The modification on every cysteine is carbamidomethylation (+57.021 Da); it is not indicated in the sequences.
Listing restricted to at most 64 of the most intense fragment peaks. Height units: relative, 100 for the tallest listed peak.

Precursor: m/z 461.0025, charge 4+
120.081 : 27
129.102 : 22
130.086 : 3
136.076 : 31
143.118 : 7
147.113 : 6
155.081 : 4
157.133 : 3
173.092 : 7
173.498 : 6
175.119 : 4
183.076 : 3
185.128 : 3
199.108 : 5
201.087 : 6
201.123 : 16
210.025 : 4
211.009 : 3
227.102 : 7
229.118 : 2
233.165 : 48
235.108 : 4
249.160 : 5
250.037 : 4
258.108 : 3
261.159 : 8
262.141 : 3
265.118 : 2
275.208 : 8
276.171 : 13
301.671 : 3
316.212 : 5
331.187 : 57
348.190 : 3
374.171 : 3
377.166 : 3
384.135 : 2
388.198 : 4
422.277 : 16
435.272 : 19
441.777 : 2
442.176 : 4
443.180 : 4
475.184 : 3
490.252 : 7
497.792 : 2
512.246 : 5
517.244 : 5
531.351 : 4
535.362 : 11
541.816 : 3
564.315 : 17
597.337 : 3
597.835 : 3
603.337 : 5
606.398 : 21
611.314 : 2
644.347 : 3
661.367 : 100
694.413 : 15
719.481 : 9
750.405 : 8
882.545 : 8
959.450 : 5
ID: MKQELEAEYLAIFKK
How sure: 99%
Chemical formula: C85H137N19O24S
Monoisotopic mass: 1839.9805 Da
Precursor error: +0.2 ppm
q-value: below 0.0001
Measured neutral mass: 1839.981 Da
Peak identities:
y1	147.113
y2	275.208
y3	422.277
y4	535.362
y5	606.398
y6	719.481
y7	882.545
y7^2	441.777
y9^2	541.816
b3	388.198
b4	517.244
b8	959.450
y1-H2O	129.102
y1-NH3	130.086
y10-H2O^2	597.337
internal YLA	348.190
imm(F)	120.081
imm(Y)	136.076
y10-H2O^2 iso1	597.835

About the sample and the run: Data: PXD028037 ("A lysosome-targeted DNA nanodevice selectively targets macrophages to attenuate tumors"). The sample analysed here came from Mus musculus. Digestion protease: trypsin. Instrument used: Orbitrap Fusion Lumos. Fragmentation used: HCD.